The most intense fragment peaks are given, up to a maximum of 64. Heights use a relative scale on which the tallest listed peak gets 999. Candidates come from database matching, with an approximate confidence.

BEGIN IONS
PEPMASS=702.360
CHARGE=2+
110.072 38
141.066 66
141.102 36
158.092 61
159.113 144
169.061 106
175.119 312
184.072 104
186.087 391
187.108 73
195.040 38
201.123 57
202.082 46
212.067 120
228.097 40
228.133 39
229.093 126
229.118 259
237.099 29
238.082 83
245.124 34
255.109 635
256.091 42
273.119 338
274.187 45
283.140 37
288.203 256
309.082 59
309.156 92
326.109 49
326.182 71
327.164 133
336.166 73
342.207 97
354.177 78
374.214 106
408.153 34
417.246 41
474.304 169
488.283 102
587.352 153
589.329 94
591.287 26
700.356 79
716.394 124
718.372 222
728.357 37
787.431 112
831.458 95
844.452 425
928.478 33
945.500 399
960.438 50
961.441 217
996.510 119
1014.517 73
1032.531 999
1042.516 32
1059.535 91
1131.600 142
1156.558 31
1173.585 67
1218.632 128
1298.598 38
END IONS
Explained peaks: {"y1 +R": 175.119, "y2 +L": 288.203, "y3 +E": 417.246, "y4 +A": 488.283, "y5 +V": 587.352, "y6 +E": 716.394, "y7 +A": 787.431, "y8 +G": 844.452, "y9 +T": 945.500, "y10 +S": 1032.531, "y11 +V": 1131.600, "y12 +S": 1218.632, "b2 +AN": 186.087, "b3 +S": 273.119, "y9-NH3": 928.478, "y10-H2O": 1014.517, "b2-NH3": 169.061, "b3-H2O": 255.109, "b3-NH3": 256.091, "b4-H2O": 354.177, "a2": 158.092, "a3": 245.124, "internal SV-CO": 159.113, "internal NS-H2O": 184.072, "internal SV": 187.108, "internal EV-CO": 201.123, "internal NS": 202.082, "internal EV": 229.118}
First choice: ANSVSTGAEVAELR (confident)
Modifications: none | Intensity explained: 67% | Protein: ER membrane protein complex subunit 1 (LOC118269651, A0A9R0D5H1) | Location: 314-327 | Measured neutral mass: 1402.705 Da

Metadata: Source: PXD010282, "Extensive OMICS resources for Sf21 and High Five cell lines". The study's record names Spodoptera frugiperda and Trichoplusia ni. Sample details: strain: Sf21; material: cells; extract: tryptic peptides, high pH reversed-phase prefractionated; method: MaxQuant Andromeda peak list, HCD FTMS. The proteins underwent trypsin digestion. Note that fragments of known charge are reported as if singly charged.